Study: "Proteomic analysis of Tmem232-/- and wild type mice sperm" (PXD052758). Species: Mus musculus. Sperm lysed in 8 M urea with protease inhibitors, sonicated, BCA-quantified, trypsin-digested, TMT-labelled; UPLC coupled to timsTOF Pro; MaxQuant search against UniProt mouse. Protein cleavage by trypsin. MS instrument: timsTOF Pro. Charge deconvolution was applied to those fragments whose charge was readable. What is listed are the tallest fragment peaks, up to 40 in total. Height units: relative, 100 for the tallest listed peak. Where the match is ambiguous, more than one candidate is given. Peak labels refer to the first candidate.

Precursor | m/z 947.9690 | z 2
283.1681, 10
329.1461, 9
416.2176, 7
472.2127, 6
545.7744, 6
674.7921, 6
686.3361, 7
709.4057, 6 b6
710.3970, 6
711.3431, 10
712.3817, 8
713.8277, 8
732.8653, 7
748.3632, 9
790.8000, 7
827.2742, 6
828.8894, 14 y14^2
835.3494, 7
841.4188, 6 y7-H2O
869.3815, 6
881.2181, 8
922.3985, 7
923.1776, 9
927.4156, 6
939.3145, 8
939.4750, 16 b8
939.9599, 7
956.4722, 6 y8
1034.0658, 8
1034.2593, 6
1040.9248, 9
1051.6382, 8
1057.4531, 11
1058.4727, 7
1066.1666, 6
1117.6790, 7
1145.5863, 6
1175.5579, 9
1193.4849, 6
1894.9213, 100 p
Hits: {"(+26.02)-IVYGHLDDPANQEIER": "30%"}
Precursor neutral mass: 1893.923 Da